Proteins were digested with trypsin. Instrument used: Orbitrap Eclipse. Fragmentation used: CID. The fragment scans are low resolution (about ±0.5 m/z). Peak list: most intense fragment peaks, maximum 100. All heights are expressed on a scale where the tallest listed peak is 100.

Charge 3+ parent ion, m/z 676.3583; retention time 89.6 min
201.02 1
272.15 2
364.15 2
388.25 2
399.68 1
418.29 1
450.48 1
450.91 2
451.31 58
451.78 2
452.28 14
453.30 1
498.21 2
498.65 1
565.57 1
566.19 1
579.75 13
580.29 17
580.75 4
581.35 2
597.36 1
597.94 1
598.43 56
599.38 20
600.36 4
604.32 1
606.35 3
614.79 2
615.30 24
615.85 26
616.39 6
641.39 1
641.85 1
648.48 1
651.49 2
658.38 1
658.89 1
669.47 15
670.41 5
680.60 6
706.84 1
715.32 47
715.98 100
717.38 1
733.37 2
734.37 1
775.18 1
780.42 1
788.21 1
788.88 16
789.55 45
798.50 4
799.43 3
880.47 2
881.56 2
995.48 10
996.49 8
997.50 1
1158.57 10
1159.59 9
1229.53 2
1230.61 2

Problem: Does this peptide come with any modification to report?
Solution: Yes. What should be reported: a TMTpro tag on the N-terminus and a TMTpro tag on K12.

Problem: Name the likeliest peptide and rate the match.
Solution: [+304.2071]-LGEEFDYAEAFK[+304.2071]
Match confidence: 99%
Other candidates: none found

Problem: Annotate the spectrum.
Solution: 451.31 is y1, 598.43 is y2, 669.47 is y3, 798.50 is y4, 880.47 is b5, 995.48 is b6, 1158.57 is b7, 579.75 is b7++, 1229.53 is b8, 615.30 is b8++, 715.32 is b10++, 788.88 is b11++, 606.35 is b8-H2O++, 599.38 is y2 M+1, 670.41 is y3 M+1, 996.49 is b6 M+1, 1159.59 is b7 M+1, 1230.61 is b8 M+1

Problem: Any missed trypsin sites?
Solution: The peptide contains none.

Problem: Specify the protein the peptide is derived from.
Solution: Catalase-peroxidase (katG, A0ABY3WQJ1), residues 59 to 70.

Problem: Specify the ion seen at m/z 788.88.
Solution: That peak, m/z 788.88, is b11++: the first 11 residues (LGEEFDYAEAF), charge 2+.